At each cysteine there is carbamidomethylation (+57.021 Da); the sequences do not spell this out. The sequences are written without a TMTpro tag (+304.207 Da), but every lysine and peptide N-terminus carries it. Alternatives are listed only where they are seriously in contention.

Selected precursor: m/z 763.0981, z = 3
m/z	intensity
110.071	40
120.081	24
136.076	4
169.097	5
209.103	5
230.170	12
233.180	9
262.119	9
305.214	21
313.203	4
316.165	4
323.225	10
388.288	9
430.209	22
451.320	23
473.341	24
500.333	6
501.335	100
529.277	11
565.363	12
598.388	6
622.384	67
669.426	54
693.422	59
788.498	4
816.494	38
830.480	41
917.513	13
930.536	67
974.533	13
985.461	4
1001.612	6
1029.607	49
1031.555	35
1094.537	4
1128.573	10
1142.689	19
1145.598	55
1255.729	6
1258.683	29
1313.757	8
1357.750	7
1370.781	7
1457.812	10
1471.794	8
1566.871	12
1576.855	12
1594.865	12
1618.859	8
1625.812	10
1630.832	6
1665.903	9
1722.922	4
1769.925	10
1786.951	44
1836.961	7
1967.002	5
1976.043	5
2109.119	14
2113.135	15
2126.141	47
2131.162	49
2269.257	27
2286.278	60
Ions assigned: 451.320 y1, 565.363 y2, 622.384 y3, 693.422 y4, 830.480 y5, 917.513 y6, 974.533 y7, 1031.555 y8, 1145.598 y9, 1258.683 y10, 1357.750 y11, 1471.794 y12, 1618.859 y13, 1786.951 y15, 501.335 b2, 598.388 b3, 669.426 b4, 816.494 b5, 930.536 b6, 1029.607 b7, 1142.689 b8, 1313.757 b10, 1370.781 b11, 1457.812 b12, 1594.865 b13, 1665.903 b14, 1722.922 b15, 1836.961 b16, 1128.573 y9-17, 1769.925 y15-17, 1576.855 b13-18, 473.341 a2, 788.498 a5, 1001.612 a7, 1566.871 a13, 169.097 internal-PA, 209.103 internal-HA, 262.119 internal-FN, 316.165 internal-PAF, 430.209 internal-PAFN, 529.277 internal-PAFNV, 110.071 immonium H, 120.081 immonium F, 305.214 whole tag
ID: PVPAFNVINGGSHAGNK
Estimated probability: 99%
Could also be: n/a
Molecular formula: C90[13C]14H165N25[15N]4O28
Theoretical neutral mass: 2286.2730 Da
Precursor mass error: -0.2 ppm
Bond coverage: 15 of 16
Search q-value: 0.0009
Neutral mass: 2286.272 Da
Peptide ends: one end was not made by the enzyme

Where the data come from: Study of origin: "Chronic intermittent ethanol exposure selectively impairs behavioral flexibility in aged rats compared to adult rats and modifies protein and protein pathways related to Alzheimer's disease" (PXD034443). Organism of origin: Rattus norvegicus. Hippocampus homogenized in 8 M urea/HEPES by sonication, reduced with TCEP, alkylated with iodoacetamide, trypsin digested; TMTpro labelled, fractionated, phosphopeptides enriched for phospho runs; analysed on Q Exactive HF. The sample: material: hippocampus; time: young adult (8 weeks old at start); tmt mix: ethanol gavage and water gavage rats; fraction: 17. Proteolysis: trypsin. Run on Q Exactive HF.